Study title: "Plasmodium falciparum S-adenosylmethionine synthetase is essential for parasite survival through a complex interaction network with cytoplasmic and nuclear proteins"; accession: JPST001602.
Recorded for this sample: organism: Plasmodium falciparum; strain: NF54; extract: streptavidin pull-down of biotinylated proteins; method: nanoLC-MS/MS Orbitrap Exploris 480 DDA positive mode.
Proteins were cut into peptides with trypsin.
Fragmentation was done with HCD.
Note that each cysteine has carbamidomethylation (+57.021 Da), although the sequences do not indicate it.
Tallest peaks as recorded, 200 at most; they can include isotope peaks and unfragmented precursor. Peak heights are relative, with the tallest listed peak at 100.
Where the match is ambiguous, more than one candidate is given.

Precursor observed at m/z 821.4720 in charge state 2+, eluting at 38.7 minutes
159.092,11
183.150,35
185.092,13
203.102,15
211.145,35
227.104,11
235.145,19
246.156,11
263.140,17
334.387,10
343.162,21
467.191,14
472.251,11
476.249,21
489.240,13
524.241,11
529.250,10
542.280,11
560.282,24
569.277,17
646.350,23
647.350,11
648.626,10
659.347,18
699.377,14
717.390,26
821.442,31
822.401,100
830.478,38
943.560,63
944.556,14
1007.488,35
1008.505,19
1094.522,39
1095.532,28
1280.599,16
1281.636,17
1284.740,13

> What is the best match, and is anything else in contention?
1. PLFNNIIIAGINSQK | firm

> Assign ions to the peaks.
943.560 -> y9+ | 830.478 -> y8+ | 211.145 -> b2+ | 183.150 -> a2+ | 717.390 -> y7+ | 646.350 -> y6+ | 476.249 -> y4+ | 569.277 -> b5-NH3+ | 699.377 -> b6+ | 944.556 -> y9+ 13C | 1284.740 -> y12+ | 647.350 -> y6+ 13C | 472.251 -> b4+

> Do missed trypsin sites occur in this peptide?
No site was missed.

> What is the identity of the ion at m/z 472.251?
The peak at m/z 472.251 is b4+: the first 4 residues (PLFN), charge 1+.

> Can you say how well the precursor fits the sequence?
The calculated m/z equals 821.4698; accordingly, the error equals +2.7 ppm.